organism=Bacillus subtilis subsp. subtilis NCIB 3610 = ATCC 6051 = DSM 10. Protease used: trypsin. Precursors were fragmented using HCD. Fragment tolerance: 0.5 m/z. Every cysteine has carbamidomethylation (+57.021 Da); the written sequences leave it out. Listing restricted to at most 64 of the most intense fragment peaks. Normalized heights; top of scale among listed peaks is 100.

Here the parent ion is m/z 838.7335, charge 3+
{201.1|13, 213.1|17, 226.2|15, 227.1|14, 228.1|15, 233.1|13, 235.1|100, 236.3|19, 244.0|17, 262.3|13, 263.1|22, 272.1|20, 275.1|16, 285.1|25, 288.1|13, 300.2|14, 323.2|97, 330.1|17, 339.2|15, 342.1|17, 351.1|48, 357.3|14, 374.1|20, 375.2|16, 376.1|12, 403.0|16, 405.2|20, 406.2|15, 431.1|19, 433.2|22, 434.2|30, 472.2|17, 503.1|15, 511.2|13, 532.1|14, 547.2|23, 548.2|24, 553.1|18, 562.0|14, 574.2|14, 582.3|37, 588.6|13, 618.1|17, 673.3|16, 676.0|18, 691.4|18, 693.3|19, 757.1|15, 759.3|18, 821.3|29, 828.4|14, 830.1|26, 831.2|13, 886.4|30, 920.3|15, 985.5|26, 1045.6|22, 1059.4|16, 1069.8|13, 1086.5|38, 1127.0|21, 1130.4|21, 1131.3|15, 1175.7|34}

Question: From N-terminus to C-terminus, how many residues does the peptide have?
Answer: The peptide has 23 residues.

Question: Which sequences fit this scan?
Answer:
- YVNGLESSAEDMSSSLFDAHVKK	0.99

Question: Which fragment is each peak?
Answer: 235.1 [a2], 263.1 [b2], 275.1 [y2], 374.1 [y3], 434.2 [b4], 511.2 [y4], 547.2 [b5], 574.2 [b11-H2O²⁺], 582.3 [y5], 1069.8 [y20²⁺], 1127.0 [y21²⁺], 1175.7 [b22-H2O²⁺ or y22²⁺]

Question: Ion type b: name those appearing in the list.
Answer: b2, b4 and b5.

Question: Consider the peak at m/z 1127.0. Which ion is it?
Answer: m/z 1127.0 corresponds to y21²⁺, i.e. the last 21 residues (NGLESSAEDMSSSLFDAHVKK), charge 2+.

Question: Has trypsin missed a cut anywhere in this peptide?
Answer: 1, namely after K22.